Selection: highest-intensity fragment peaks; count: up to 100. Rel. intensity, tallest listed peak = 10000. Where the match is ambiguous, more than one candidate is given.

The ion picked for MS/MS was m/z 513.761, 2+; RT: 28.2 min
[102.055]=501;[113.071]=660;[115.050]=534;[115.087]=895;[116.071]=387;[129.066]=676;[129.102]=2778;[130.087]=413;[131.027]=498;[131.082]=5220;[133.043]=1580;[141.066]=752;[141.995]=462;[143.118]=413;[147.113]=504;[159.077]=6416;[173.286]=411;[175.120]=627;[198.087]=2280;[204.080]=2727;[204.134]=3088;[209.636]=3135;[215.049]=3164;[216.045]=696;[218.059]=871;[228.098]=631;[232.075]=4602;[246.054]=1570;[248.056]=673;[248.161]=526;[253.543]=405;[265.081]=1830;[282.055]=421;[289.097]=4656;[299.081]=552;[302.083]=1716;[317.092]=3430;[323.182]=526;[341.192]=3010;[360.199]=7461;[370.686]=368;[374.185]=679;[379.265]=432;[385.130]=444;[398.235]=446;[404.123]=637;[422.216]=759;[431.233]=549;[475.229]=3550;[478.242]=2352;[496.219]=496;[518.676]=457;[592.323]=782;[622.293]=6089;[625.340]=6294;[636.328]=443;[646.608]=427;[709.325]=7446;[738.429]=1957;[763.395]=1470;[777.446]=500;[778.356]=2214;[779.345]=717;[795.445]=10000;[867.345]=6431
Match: AC[Carbamidomethyl]GIGNIHGK
Est. probability: 99%
Lower-ranked matches: none in contention
Mods: carbamidomethylation on C2
Molecular formula: C42H71N15O13S
Calculated mass: 1025.5076 Da
Neutral mass: 1025.507 Da
Order not shown by the fragments: G5-I7
Identified fragments: {"y8": 795.45, "y6": 625.34, "b3": 289.10, "b2": 232.08, "y2": 204.13, "y3": 341.19, "y1-H2O": 129.10, "a2": 204.08, "y9²⁺": 478.24, "y7": 738.43, "immonium C(cam)": 133.04, "internal GNIH": 422.22, "y3-H2O": 323.18, "y1": 147.11, "y8²⁺": 398.24, "y1-NH3": 130.09}

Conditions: Recorded for this sample: organism: Liquorilactobacillus hordei; strain: TMW 1.1822; material: whole culture cells; treatment: none (single culture); time: 10 hour; medium: water kefir medium. enzyme=trypsin. The peptide ions were fragmented by HCD; the mass spectrometer was Q Exactive HF.